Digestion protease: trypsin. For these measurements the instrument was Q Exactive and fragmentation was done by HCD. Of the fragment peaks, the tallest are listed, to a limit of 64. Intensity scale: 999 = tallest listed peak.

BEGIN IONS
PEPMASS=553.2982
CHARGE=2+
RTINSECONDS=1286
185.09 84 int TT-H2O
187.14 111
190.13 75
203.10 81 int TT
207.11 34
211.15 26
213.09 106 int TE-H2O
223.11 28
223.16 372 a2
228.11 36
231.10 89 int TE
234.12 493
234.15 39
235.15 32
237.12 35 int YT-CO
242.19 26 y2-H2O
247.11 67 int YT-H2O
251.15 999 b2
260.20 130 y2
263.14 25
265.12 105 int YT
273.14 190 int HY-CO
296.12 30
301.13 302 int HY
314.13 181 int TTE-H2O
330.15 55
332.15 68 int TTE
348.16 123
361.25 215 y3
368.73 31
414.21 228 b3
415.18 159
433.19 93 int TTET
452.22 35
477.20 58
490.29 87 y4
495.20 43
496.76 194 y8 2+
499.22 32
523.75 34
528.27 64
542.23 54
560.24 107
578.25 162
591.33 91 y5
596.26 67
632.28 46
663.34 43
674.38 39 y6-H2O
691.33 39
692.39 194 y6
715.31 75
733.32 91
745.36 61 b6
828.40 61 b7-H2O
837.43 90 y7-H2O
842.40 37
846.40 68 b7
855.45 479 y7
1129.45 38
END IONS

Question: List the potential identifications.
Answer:
1) LHYTTETIK	secure

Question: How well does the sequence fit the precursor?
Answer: From the calculated m/z, 553.2980, an error of +0.3 ppm follows.

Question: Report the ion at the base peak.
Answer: The peak at m/z 251.15 comes from b2, that is, the first 2 residues (LH), charge 1+.